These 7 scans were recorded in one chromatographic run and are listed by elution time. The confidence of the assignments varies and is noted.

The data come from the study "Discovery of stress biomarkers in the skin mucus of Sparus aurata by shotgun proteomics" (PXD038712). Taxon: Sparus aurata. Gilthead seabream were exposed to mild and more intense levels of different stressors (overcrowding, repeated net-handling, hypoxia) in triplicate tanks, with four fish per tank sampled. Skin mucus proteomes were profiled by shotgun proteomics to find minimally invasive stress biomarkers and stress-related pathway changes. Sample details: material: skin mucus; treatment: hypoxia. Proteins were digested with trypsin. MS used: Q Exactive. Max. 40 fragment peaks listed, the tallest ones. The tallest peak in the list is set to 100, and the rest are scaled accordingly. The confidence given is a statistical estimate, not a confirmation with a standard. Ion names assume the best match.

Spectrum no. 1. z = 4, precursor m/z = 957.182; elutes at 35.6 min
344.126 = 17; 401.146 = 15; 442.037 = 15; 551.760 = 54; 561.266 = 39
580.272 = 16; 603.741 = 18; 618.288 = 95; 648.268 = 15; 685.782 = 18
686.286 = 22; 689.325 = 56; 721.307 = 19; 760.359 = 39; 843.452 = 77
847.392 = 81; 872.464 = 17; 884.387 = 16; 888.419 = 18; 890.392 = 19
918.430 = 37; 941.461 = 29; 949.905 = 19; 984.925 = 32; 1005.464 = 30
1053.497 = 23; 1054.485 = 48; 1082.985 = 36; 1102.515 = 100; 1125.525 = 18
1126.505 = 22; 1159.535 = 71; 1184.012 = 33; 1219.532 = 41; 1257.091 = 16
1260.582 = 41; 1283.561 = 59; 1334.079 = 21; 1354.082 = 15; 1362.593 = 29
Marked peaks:
561.266  y5
618.288  y6 +G
689.325  y7 +A
760.359  y8 +A
847.392  y9 +S
918.430  y10 +A
1005.464  y11 +S
1102.515  y12 +P
551.760  y12(2+)
1159.535  y13 +G
580.272  y13(2+)
1260.582  y14 +T
1257.091  y28(2+)
685.782  b16(2+)
721.307  b17(2+) +A
984.925  b23(2+)
1082.985  b25(2+) +PV
1126.505  b26(2+) +S
1184.012  b27(2+) +D
1219.532  b28(2+) +A
1283.561  b29(2+) +Q
1334.079  b30(2+) +T
1362.593  b31(2+) +G
648.268  b15-H2O(2+)
1354.082  b31-NH3(2+)
344.126  internal PMD
401.146  internal GPMD
686.286  b16(2+) M+1
Match: KSDAGSSSSSSSSSAGAAGGDRAPVSDAQTGPSASAAGPMDAK (confidence 90%)
Molecular formula: C149H245N49O67S
Intensity explained: 77%

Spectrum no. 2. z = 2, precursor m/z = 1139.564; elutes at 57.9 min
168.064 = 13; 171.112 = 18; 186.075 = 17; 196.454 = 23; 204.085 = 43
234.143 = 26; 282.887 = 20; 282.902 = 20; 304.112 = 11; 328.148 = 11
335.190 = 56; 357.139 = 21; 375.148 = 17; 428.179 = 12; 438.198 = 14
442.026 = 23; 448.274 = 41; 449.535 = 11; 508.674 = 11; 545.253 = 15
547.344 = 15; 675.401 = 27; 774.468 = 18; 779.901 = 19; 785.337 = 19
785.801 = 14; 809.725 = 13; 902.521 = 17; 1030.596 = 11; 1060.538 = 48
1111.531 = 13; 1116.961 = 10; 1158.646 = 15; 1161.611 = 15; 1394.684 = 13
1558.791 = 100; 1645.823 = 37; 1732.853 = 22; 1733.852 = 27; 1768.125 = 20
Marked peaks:
234.143  y2 +SK
335.190  y3 +T
448.274  y4 +L
547.344  y5 +V
675.401  y6 +Q
774.468  y7 +V
902.521  y8 +Q
1030.596  y9 +Q
1158.646  y10 +Q
1558.791  y14
779.901  y14(2+)
1645.823  y15 +S
1732.853  y16 +S
171.112  b2 +AV
545.253  b6
304.112  internal SSE
375.148  internal SSEA
1733.852  y16 M+1
Match: AVSSEASSPSSEQQQVQVLTSK picked at isotope +1 (confidence 99%)
Molecular formula: C93H157N27O39
Intensity explained: 55%

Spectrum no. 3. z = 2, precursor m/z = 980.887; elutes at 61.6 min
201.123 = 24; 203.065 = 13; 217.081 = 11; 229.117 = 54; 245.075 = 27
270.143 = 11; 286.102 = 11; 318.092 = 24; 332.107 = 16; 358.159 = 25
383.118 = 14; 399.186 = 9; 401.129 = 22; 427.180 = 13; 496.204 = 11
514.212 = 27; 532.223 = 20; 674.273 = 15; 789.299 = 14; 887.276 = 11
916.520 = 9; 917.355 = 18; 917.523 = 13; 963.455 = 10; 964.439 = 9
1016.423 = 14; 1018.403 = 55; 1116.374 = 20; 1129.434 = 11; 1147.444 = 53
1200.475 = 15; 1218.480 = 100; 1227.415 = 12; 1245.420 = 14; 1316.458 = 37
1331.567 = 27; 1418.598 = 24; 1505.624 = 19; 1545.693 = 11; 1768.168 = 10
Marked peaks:
887.276  y7
1116.374  y9 +TQ
1245.420  y10 +E
1316.458  y11 +A
229.117  b2 +ID
358.159  b3 +E
532.223  b5 +SS
1545.693  b14
203.065  y2-H3PO4
318.092  y3-H3PO4
674.273  y6-H3PO4
789.299  y7-H3PO4
917.355  y8-H3PO4
1018.403  y9-H3PO4
1147.444  y10-H3PO4
1227.415  y10-H2O
1218.480  y11-H3PO4
1331.567  y12-H3PO4
1418.598  y13-H3PO4
1505.624  y14-H3PO4
427.180  b4-H2O
514.212  b5-H2O
201.123  a2
217.081  internal ES
245.075  internal DE
332.107  internal DES
Match: IDESSLAETQDREADS(ph)D (confidence 95%)
Molecular formula: C73H118N21O40P
Intensity explained: 80%

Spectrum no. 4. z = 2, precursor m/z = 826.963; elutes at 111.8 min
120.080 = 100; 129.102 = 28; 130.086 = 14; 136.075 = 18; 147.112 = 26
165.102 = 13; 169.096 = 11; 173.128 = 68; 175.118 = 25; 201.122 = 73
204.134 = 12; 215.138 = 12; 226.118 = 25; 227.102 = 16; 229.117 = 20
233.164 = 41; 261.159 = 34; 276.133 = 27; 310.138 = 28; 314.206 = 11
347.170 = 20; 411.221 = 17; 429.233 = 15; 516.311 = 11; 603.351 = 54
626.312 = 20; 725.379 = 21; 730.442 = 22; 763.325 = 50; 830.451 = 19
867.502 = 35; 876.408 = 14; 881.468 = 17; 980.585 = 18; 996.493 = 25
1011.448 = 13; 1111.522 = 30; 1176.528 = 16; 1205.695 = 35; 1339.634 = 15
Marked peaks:
175.118  y1 +R
516.311  y4 +LVE
730.442  y6 +TI
867.502  y7 +H
980.585  y8 +L
1205.695  y10 +PQ
603.351  y10(2+)
261.159  b2 +FL
233.164  a2
120.080  immonium F
Match: FLADPQLHTILVER picked at isotope +1 (confidence 99%)
Molecular formula: C76H122N20O21
Intensity explained: 35%

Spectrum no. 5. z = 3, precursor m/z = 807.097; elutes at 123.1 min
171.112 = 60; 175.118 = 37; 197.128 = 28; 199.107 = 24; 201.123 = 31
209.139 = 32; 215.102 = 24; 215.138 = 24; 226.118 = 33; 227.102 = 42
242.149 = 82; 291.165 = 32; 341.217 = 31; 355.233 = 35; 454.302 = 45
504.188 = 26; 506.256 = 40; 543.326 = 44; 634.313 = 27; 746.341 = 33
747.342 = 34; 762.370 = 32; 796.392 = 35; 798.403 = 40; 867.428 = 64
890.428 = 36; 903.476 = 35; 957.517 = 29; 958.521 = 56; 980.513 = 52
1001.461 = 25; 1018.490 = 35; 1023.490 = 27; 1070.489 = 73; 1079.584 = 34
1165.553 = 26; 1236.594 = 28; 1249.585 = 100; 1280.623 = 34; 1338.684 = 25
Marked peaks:
291.165  y3 +GSK
506.256  y5 +SQ
634.313  y6 +Q
762.370  y7 +Q
890.428  y8 +Q
1018.490  y9 +Q
1165.553  y10 +F
1236.594  y11 +A
171.112  b2 +VA
242.149  b3 +A
341.217  b4 +V
454.302  b5 +L
1001.461  y9-NH3
355.233  internal AAVL
Match: VAAVLVSQATLEAFQQQQSQGSK picked at isotope +1 (confidence 98%)
Molecular formula: C104H172N30O36
Intensity explained: 35%

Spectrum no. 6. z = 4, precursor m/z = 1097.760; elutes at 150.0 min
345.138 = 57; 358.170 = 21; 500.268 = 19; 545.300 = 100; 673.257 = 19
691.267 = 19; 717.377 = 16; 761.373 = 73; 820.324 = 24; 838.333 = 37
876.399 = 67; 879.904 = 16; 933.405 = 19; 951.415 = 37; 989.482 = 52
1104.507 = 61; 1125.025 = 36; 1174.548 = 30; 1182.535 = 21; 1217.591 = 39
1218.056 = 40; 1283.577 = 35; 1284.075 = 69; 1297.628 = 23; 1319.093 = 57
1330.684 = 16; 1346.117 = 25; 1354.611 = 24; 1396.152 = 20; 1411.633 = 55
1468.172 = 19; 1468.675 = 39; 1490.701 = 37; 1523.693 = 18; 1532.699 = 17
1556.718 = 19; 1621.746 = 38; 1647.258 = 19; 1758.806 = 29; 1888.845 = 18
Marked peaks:
545.300  y5
761.373  y7 +SE
876.399  y8 +D
989.482  y9 +I
1104.507  y10 +D
1217.591  y11 +L
1330.684  y12 +L
1490.701  y13 +C(cam)
1621.746  y14 +M
1758.806  y15 +H
879.904  y15(2+)
1125.025  y19(2+)
1182.535  y20(2+) +D
1218.056  y21(2+) +A
345.138  b3 +TQD
691.267  b7
838.333  b8 +F
951.415  b9 +I
673.257  b7-H2O
820.324  b8-H2O
933.405  b9-H2O
1532.699  b14-NH3
358.170  internal QTQ
Match: TQDMGSAFIQTQQLNAAM(ox)ADTFLEHMC(cam)LLDIDSEPTTAR picked at isotope +1 (confidence 80%)

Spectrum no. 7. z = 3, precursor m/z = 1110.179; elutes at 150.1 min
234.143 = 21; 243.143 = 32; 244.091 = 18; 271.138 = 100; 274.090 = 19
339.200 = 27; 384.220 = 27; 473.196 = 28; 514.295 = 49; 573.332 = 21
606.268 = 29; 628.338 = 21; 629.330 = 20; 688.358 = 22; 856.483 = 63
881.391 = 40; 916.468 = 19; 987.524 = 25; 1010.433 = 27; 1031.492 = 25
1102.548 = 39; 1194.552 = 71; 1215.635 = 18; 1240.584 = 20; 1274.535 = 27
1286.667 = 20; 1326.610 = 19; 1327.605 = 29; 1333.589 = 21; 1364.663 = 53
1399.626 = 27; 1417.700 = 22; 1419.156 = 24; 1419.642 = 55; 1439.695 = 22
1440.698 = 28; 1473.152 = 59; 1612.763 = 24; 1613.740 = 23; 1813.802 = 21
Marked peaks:
234.143  y2 +SK
606.268  y5 +NEE
881.391  y7 +FQ
1010.433  y8 +E
1274.535  y10 +YT
1813.802  y16
1333.589  y23(2+)
271.138  b4
384.220  b5 +I
243.143  a4
339.200  internal PIQ
Match: GAAAIFMMQLDDHLGGSPIQYTEFQNEESK picked at isotope +1 (confidence 60%); or GAAAIFMMQ(deam)LDDHLGGSPIQYTEFQNEESK (confidence 20%)